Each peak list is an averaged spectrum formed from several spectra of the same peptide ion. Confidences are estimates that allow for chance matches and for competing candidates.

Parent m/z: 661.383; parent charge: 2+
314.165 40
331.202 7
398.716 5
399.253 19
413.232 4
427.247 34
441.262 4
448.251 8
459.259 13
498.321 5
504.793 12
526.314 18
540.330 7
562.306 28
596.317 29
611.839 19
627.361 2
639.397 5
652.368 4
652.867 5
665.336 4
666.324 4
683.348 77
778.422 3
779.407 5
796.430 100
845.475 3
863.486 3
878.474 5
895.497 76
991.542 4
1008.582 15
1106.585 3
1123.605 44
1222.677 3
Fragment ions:
y3 +GVR 331.202
y4 +Q 459.259
y5 +H 596.317
y6 +S 683.348
y7 +L 796.430
y7 2+ 398.716
y8 +V 895.497
y8 2+ 448.251
y9 +I 1008.582
y9 2+ 504.793
y10 +D 1123.605
y10 2+ 562.306
y11 +V 1222.677
y11 2+ 611.839
b3 +VVD 314.165
b4 +I 427.247
b5 +V 526.314
b6 +L 639.397
b8 +SH 863.486
b9 +Q 991.542
y6-H2O 665.336
y6-NH3 666.324
y7-H2O 778.422
y7-NH3 779.407
y8-NH3 878.474
y10-NH3 1106.585
b8-H2O 845.475
a4 399.253
a5 498.321
precursor-H2O 2+ 652.368
int. DIVL 441.262
precursor-H2O 2+ iso1 652.867
Assignment: VVDIVLSHQGVR (confident)
Molecular formula: C58H100N18O17; Bond coverage: 9 of 11; Order taken from the database: G10-R12

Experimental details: Sample species: Zea mays. Precursor fragmentation: CID.